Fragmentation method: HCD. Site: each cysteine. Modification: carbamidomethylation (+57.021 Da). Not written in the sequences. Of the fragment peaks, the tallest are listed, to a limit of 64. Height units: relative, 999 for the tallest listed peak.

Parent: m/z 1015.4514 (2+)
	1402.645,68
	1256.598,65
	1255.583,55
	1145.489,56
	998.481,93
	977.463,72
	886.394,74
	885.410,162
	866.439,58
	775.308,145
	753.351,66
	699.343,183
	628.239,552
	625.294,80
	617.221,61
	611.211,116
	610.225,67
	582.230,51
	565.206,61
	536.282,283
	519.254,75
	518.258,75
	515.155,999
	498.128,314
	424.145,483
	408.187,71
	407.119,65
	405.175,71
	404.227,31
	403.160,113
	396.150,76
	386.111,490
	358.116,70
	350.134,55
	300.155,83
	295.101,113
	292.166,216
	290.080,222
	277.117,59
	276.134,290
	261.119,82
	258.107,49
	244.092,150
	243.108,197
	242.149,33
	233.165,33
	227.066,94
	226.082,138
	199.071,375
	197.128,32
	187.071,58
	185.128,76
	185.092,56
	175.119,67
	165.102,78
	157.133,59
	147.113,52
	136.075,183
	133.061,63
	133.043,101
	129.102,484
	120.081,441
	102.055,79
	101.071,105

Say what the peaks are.
133.061 = y1+, 261.119 = y2+, 408.187 = y3+, 536.282 = y4+, 699.343 = y5+, 885.410 = y7+, 1255.583 = y10+, 226.082 = b2+, 386.111 = b3+, 515.155 = b4+, 628.239 = b5+, 775.308 = b6+, 1145.489 = b9+, 243.108 = y2-H2O+, 244.092 = y2-NH3+, 519.254 = y4-NH3+, 498.128 = b4-NH3+, 610.225 = b5-H2O+, 611.211 = b5-NH3+, 358.116 = a3+, 187.071 = internal GE, 242.149 = internal QL, 258.107 = internal EQ, 276.134 = internal FQ, 277.117 = internal FE, 290.080 = internal CE, 292.166 = internal YK, 300.155 = internal LGE, 350.134 = internal GEY, 404.227 = internal KFQ, 405.175 = internal FEQ, 518.258 = internal LFEQ, 101.071 = imm Q, 102.055 = imm E, 120.081 = imm F, 133.043 = imm C(cam), 136.075 = imm Y

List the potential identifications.
[Gln->pyro-Glu]-QNCELFEQLGEYKFQN, probability 99%

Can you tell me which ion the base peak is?
m/z 515.155 corresponds to b4+, i.e. the first 4 residues (QNCE), charge 1+.